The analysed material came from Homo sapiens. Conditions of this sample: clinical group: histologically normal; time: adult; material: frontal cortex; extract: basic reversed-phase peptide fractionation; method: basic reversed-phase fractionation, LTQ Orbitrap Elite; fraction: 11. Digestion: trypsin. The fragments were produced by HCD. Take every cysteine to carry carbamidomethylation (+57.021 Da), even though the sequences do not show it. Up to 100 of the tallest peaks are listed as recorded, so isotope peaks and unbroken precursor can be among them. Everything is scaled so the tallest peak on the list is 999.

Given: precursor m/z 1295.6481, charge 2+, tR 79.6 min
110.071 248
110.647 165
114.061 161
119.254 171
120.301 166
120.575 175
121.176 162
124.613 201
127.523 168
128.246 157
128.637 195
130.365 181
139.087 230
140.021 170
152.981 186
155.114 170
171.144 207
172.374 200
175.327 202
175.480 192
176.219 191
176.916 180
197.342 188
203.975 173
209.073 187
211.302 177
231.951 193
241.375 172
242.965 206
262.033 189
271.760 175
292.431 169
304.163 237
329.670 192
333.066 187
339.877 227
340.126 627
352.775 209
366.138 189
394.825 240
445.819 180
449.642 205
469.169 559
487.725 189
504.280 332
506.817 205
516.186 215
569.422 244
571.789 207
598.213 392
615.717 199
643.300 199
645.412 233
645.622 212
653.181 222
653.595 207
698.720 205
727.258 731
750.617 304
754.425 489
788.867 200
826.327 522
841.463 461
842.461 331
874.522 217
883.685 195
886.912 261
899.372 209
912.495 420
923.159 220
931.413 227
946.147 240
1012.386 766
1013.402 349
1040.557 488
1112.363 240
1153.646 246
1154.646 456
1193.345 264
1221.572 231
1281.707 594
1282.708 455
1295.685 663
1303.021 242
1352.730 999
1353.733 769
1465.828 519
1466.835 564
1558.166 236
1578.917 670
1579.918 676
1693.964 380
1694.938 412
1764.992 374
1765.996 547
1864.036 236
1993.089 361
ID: SN(+0.98)HEEEVADLLAQIQASHITVER (prob. 0.99)
Theoretical neutral mass: 2589.2671 Da
Bond coverage: 17 of 22
Source protein: Neurofilament medium polypeptide (NEFM, P07197)
Position in protein: 236-258
Peak annotations: y2 at 304.16, y4 at 504.28, y6 at 754.43, y7 at 841.46, y8 at 912.50, y9 at 1040.56, y10 at 1153.65, y11 at 1281.71, y12 at 1352.73, y13 at 1465.83, y14 at 1578.92, y15 at 1693.96, y16 at 1764.99, y17 at 1864.04, y18 at 1993.09, b3 at 340.13, b4 at 469.17, b5 at 598.21, b6 at 727.26, b7 at 826.33, b9 at 1012.39, imm(H) at 110.07, y7 isotope at 842.46, y11 isotope at 1282.71, y12 isotope at 1353.73, y13 isotope at 1466.84, y14 isotope at 1579.92, y16 isotope at 1766.00